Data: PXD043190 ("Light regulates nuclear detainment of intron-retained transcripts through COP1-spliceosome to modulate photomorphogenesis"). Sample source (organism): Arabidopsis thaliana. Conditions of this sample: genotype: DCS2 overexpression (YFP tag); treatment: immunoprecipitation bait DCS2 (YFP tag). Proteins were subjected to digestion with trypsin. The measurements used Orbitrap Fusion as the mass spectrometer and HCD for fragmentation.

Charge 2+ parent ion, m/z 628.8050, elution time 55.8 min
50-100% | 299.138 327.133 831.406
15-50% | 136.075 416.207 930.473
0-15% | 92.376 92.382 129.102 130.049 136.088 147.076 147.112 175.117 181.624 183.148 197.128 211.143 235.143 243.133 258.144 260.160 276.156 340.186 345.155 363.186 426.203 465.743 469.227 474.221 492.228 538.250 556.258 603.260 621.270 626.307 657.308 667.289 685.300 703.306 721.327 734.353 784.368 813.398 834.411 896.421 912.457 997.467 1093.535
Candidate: YYVPLEESEK (99%)
Molecular formula: C58H85N11O20; Theoretical neutral mass: 1255.5972 Da; Precursor error: -1.4 ppm; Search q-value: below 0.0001; Protein match: AP-2 complex subunit sigma (AP17, Q84WL9); Taxon: Arabidopsis thaliana; Residues the ladder does not order: none
Fragment annotation: 129.102 is y_1-H2O+, 136.075 is Y immonium, 147.112 is y_1+, 183.148 is PL-CO internal, 197.128 is VP internal, 211.143 is PL internal, 243.133 is LE internal, 258.144 is y_2-H2O+, 276.156 is y_2+, 299.138 is a_2+, 327.133 is b_2+, 340.186 is PLE internal, 363.186 is y_3+, 416.207 is y_7++, 426.203 is b_3+, 465.743 is y_8++, 469.227 is PLEE internal, 474.221 is y_4-H2O+, 492.228 is y_4+, 556.258 is PLEES internal, 603.260 is y_5-H2O+, 621.270 is y_5+, 685.300 is PLEESE internal, 734.353 is y_6+, 813.398 is y_7-H2O+, 831.406 is y_7+, 912.457 is y_8-H2O+, 930.473 is y_8+, 1093.535 is y_9+